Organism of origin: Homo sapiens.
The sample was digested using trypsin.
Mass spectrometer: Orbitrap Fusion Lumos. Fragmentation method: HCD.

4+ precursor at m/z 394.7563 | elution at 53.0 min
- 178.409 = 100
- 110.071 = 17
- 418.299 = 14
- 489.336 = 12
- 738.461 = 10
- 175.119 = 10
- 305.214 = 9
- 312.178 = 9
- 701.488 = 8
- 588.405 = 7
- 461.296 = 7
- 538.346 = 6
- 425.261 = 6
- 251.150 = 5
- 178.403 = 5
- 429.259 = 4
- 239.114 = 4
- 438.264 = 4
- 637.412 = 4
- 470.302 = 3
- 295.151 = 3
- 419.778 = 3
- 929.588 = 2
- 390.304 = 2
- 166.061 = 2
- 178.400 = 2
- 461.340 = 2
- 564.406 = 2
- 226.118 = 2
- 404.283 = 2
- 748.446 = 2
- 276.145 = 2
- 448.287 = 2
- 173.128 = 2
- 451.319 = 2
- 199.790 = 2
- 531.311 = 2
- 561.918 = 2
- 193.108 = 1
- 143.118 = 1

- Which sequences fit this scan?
  1. [TMTpro]-LAVLHTVLLHR - 99%

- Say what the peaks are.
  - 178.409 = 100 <?>
- 110.071 = 17 <immonium H>
- 418.299 = 14 <b1>
- 489.336 = 12 <b2>
- 738.461 = 10 <y6>
- 175.119 = 10 <y1>
- 305.214 = 9 <cleaved tag>
- 312.178 = 9 <y2>
- 701.488 = 8 <b4>
- 588.405 = 7 <b3>
- 461.296 = 7 <b6-18^2+>
- 538.346 = 6 <y4>
- 425.261 = 6 <y3>
- 251.150 = 5 <internal-LH>
- 178.403 = 5 <?>
- 429.259 = 4 <y7-18^2+>
- 239.114 = 4 <internal-HT>
- 438.264 = 4 <y7^2+>
- 637.412 = 4 <y5>
- 470.302 = 3 <b6^2+>
- 295.151 = 3 <y2-17>
- 419.778 = 3 <b5^2+>
- 929.588 = 2 <?>
- 390.304 = 2 <a1>
- 166.061 = 2 <?>
- 178.400 = 2 <?>
- 461.340 = 2 <a2>
- 564.406 = 2 <?>
- 226.118 = 2 <?>
- 404.283 = 2 <?>
- 748.446 = 2 <?>
- 276.145 = 2 <?>
- 448.287 = 2 <?>
- 173.128 = 2 <?>
- 451.319 = 2 <?>
- 199.790 = 2 <?>
- 531.311 = 2 <?>
- 561.918 = 2 <?>
- 193.108 = 1 <?>
- 143.118 = 1 <?>

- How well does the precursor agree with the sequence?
  Calculated m/z 394.7559 implies an error of +1.0 ppm.

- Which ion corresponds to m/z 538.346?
  The ion y4 accounts for m/z 538.346: the last 4 residues (LLHR), charge 1+.

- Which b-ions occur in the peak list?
  b1, b2, b3, b4, b5 and b6.

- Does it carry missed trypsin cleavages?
  No missed sites.